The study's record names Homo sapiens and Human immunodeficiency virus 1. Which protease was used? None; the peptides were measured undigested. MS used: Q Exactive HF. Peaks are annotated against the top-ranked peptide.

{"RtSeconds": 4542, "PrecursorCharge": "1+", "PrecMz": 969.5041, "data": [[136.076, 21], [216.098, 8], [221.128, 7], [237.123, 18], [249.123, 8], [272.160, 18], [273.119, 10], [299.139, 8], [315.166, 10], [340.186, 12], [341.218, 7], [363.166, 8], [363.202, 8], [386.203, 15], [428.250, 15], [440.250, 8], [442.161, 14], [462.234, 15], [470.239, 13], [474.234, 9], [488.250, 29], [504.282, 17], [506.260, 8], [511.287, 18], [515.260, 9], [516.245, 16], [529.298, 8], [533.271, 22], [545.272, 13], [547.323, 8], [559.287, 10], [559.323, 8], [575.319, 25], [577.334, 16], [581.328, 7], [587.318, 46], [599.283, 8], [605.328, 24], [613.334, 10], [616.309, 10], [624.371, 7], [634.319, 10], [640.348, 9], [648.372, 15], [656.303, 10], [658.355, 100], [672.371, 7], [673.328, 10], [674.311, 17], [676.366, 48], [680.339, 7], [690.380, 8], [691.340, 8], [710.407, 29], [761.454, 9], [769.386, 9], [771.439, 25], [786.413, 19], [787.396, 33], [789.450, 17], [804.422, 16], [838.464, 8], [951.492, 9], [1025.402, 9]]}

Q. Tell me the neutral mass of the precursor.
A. 968.497 Da [(m/z − 1.00728) × 1].

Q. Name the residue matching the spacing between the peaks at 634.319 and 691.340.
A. The difference is 57.021, which corresponds to glycine (G), residue mass 57.021.

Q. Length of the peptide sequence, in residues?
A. 9 amino acid residues.

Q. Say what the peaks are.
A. b8-NH3 = 787.396, b5 = 533.271, b8-H2O = 786.413, b3 = 272.160, b7-NH3 = 674.311, b5-NH3 = 516.245, b8 = 804.422, internal VFNT = 462.234, internal NTGI = 386.203, b7-H2O = 673.328, b6-H2O = 616.309, internal NTG = 273.119, b6 = 634.319, b5-H2O = 515.260, p-H2O = 951.492, internal FNT = 363.166, b7 = 691.340, y6-H2O = 680.339

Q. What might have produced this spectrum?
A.
#1 TAVFNTGIF [secure, 98%]

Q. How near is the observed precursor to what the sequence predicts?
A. With a calculated m/z of 969.5040, the error comes to +0.1 ppm.